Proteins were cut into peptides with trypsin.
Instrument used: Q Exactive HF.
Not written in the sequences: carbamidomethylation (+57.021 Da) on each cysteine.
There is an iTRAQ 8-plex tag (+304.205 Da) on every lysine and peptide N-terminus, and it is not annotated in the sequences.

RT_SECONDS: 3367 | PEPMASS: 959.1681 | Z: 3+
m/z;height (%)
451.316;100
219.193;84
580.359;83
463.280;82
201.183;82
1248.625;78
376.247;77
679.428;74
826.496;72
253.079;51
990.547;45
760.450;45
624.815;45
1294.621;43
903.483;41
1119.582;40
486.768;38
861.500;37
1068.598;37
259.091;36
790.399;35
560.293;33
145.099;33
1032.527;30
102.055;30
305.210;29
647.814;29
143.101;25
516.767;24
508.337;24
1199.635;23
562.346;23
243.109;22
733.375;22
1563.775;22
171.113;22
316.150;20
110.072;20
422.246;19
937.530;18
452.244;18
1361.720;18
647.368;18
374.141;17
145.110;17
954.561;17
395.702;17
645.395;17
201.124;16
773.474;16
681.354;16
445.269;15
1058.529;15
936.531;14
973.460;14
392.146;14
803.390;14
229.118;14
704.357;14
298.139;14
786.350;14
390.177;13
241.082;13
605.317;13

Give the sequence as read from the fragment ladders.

With m/z 959.1681 and charge 3+, the precursor has a neutral mass of 2874.482 Da.

The y ladder begins at 19.018 (water plus a proton) and is read from the C-terminus:
y1 451.316: +432.298 = K(+304.21)
y2 580.359: +129.043 = E
y3 679.428: +99.069 = V
y4 826.496: +147.068 = F
y5 954.561: +128.065 = Q
y6 1068.598: +114.037 = N
y7 1199.635: +131.037 = M
MH+ minus the last y ion: 1675.85 = an unassigned stretch

b fragments, read from the N-terminus, starting with one proton (1.007):
b1 376.247: +375.240 = A with the terminal +304.21
b2 463.280: +87.033 = S
b4 647.368: +184.088 = a gap that may be P + S (this step gives no order)
b5 760.450: +113.082 = L/I
b6 861.500: +101.050 = T
b7 990.547: +129.047 = E
b8 1119.582: +129.035 = E
b9 1248.625: +129.043 = E
b10 1361.720: +113.095 = L/I
b12 1563.775: +202.055 = a gap that may be D + S (this step gives no order)

Given the precursor mass, the b ion at 1563.775 and the y ion at 1199.635 break bonds that are 113.09 apart: L/I

Reading, N- to C-terminus: AS<gap 184.088>LTEEEL<gap 202.055>LMNQFVEK (unresolved stretches are given as masses). Read L as L or I.

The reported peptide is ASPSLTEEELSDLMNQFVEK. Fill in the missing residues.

184.088 = PS (calculated 184.085)
202.055 = SD (calculated 202.059)
Peptide mass: 2874.478 Da (calculated).

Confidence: 0.99
What each peak is:
  102.055 immonium E
  201.124 int SL
  229.118 int DL
  241.082 int EE-H2O
  243.109 int NQ
  259.091 int EE
  298.139 int LSD-H2O
  305.210 cleaved tag
  316.150 int LSD
  376.247 b1
  390.177 int NQF
  445.269 b2-H2O
  451.316 y1
  463.280 b2
  562.346 y2-H2O
  580.359 y2
  647.368 b4
  679.428 y3
  760.450 b5
  826.496 y4
  861.500 b6
  936.531 y5-H2O
  937.530 y5-NH3
  954.561 y5
  990.547 b7
  1058.529 y15(2+)
  1068.598 y6
  1119.582 b8
  1199.635 y7
  1248.625 b9
  1361.720 b10
  1563.775 b12